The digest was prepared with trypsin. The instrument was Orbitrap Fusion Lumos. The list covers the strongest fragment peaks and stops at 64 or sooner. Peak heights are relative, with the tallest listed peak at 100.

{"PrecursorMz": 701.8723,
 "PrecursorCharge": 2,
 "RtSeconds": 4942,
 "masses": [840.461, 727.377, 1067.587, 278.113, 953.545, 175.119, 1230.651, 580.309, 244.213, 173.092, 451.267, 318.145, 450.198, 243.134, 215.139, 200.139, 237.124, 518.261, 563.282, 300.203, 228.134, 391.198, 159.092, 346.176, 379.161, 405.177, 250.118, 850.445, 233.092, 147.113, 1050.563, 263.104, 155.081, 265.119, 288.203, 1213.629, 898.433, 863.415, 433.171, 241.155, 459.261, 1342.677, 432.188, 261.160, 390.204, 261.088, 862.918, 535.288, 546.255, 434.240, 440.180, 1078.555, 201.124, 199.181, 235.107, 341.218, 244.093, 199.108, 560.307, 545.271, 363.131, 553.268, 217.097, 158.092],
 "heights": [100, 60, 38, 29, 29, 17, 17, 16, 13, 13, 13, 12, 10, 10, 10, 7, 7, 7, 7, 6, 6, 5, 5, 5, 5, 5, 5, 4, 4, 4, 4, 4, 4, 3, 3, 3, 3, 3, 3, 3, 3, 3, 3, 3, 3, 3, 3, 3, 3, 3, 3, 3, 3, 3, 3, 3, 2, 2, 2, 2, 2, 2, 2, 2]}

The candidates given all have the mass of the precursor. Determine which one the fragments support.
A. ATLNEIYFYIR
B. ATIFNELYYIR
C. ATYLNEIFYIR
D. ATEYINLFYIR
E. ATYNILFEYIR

ATYNILFEYIR, option E. For the b and y ions, the match counts are 5 for A, 5 for B, 8 for C, 5 for D and 12 for E.

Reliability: confident
Assignments:
b2-H2O: 155.081
y1-NH3: 158.092
b2: 173.092
y1: 175.119
internal NI-CO: 200.139
internal NI: 228.134
internal TY-CO: 237.124
internal YN-CO: 250.118
internal LF: 261.160
internal TY: 265.119
internal YN: 278.113
y2: 288.203
b3-H2O: 318.145
internal NIL: 341.218
internal TYN: 379.161
internal LFE: 390.204
internal YNI: 391.198
b4-H2O: 432.188
b4-NH3: 433.171
y3-NH3: 434.240
internal FEY: 440.180
b4: 450.198
y3: 451.267
a5: 535.288
b5-H2O: 545.271
b5-NH3: 546.255
internal LFEY: 553.268
b5: 563.282
y4: 580.309
y5: 727.377
y6: 840.461
y7: 953.545
y8-NH3: 1050.563
y8: 1067.587
y9-NH3: 1213.629
y9: 1230.651